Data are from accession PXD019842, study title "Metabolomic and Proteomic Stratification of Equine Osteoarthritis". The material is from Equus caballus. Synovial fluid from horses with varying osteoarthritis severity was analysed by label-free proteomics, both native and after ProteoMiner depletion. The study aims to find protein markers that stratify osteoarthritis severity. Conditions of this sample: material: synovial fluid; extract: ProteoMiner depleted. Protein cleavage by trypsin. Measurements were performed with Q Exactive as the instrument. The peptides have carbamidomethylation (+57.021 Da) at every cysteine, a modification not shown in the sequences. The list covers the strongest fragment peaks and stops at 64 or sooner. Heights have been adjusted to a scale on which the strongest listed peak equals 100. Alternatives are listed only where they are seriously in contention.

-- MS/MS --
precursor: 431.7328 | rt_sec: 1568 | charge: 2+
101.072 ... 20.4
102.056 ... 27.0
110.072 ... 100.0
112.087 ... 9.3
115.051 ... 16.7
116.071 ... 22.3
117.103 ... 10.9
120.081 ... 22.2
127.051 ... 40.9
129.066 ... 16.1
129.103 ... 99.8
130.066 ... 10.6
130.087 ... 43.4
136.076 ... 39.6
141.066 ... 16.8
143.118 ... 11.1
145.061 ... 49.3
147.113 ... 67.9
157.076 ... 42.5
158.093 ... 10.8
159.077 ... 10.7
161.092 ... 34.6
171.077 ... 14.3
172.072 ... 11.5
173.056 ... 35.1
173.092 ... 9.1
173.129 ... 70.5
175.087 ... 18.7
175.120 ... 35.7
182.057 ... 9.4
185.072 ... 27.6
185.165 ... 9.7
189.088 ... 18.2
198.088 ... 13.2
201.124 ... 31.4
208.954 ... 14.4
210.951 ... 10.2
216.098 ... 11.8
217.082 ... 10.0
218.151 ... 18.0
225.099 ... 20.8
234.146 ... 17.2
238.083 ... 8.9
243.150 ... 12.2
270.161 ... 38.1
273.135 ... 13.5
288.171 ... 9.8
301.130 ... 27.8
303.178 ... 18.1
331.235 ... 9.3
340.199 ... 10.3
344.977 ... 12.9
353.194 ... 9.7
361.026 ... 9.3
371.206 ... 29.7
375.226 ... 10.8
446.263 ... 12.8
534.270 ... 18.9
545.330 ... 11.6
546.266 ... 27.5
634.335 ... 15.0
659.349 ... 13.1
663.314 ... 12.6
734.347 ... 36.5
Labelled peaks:
y1 +K: 147.113
y2 +A: 218.151
y3 +L: 331.235
y4 +D: 446.263
y5 +V: 545.330
b2 +TS: 189.088
y1-18: 129.103
y1-17: 130.087
y2-17: 201.124
b2-18: 171.077
a2: 161.092
immonium E: 102.056
Suggested sequence: TSEVDLAK (confidence 98%)
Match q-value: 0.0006 | Precursor neutral mass: 861.451 Da | Residues the ladder does not order: T1-S2